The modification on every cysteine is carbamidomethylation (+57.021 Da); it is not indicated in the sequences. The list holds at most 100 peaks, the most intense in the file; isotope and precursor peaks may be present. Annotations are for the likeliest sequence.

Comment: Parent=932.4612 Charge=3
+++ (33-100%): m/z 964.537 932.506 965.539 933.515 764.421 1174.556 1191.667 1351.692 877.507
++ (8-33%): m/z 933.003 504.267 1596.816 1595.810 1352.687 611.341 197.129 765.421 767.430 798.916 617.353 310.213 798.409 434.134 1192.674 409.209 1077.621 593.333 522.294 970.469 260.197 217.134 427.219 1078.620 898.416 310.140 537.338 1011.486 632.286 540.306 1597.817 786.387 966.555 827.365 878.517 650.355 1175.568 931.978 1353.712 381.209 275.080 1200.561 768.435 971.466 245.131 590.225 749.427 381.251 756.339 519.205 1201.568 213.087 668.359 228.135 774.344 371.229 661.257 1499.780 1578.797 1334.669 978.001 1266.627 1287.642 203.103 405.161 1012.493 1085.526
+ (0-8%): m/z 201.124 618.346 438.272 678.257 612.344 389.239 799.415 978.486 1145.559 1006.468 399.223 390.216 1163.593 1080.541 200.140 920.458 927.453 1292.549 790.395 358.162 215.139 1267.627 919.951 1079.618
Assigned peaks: 197.129 int(PV), 200.140 int(NL-CO), 201.124 int(LS), 203.103 a2, 213.087 b2-H2O, 217.134 int(PF-CO), 228.135 int(NL), 245.131 int(PF), 260.197 y2, 275.080 int(CN), 310.140 b3-H2O, 310.213 int(PVL), 358.162 int(LDE), 371.229 y3-H2O, 381.251 int(PVLA), 389.239 y3, 399.223 a4, 405.161 int(PFC), 409.209 b4-H2O, 427.219 b4, 434.134 int(CGTD), 438.272 int(PVLAG), 504.267 y4, 519.205 int(PFCN), 522.294 b5-H2O, 537.338 int(PVLAGV), 540.306 b5, 593.333 b6-H2O, 611.341 b6, 612.344 b6 M+1, 617.353 y5, 618.346 y5 M+1, 632.286 int(PFCNL), 650.355 b7-H2O, 668.359 b7, 749.427 b8-H2O, 764.421 y6, 765.421 y6 M+1, 767.430 b8, 768.435 b8 M+1, 798.409 y13++, 798.916 y13++ M+1, 799.415 y13++ M+2, 877.507 y7, 878.517 y7 M+1, 927.453 b9, 964.537 y8, 965.539 y8 M+1, 966.555 y8 M+2, 1006.468 y17-NH3++, 1077.621 y9, 1078.620 y9 M+1, 1079.618 y9 M+2, 1085.526 b11, 1191.667 y10, 1192.674 y10 M+1, 1200.561 b12, 1201.568 b12 M+1, 1334.669 y11-NH3, 1351.692 y11, 1352.687 y11 M+1, 1353.712 y11 M+2, 1578.797 y13-NH3, 1595.810 y13, 1596.816 y13 M+1, 1597.817 y13 M+2
Proposed peptide: ETPVLAGVCGTDPFCNLSLFLDELK, probability 99%
Elemental formula: C124H195N29O40S2
Calculated mass: 2794.3558 Da
Precursor error: +2.2 ppm
Backbone bonds with an ion: 18 of 24
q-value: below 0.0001
Neutral mass: 2794.362 Da
Residues whose order the peaks leave open: E1-V4, G10-T11, P13-F14, L24-K25

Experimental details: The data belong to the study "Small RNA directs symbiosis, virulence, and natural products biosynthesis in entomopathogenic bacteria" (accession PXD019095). The specimen is from Photorhabdus laumondii. Digest: trypsin. For these measurements the instrument was Q Exactive.